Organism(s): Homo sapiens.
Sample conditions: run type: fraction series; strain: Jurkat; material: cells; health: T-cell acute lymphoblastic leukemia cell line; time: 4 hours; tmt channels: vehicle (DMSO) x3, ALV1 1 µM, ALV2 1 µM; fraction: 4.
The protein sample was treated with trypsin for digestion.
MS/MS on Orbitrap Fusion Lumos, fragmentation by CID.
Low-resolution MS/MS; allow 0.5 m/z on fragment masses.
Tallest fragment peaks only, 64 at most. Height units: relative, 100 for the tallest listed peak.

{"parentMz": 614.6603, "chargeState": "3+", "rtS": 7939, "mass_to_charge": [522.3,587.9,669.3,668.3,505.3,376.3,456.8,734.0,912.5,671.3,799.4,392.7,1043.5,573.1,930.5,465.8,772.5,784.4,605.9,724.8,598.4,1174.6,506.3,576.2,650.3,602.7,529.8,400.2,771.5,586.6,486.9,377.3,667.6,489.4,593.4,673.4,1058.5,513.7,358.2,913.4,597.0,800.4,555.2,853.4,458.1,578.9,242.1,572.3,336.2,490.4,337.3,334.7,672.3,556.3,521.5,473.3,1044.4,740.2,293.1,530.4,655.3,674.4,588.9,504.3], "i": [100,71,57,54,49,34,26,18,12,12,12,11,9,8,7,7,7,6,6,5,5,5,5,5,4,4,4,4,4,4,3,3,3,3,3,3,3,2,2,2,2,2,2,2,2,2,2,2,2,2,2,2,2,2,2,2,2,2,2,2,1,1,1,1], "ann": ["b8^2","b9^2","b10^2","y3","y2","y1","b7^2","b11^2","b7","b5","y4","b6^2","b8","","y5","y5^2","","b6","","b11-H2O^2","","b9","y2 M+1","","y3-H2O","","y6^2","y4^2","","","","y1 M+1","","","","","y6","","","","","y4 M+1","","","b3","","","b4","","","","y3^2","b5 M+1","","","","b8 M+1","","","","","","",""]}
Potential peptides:
- (tmt)-NGGNVLQMMYEK(tmt) - 99%
Modified residues: a TMT 6/10/11-plex tag on the N-terminus and a TMT 6/10/11-plex tag on K12; Formula: C74[13C]8H134N18[15N]2O23S2; Calculated monoisotopic mass: 1840.9581 Da; Matched intensity: 84%; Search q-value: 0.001; From protein: Deoxycytidine kinase (DCK, P27707); Location: 77-88; Organism: Homo sapiens; Measured neutral mass: 1840.959 Da; Order not fixed by the main ion series: N1-G3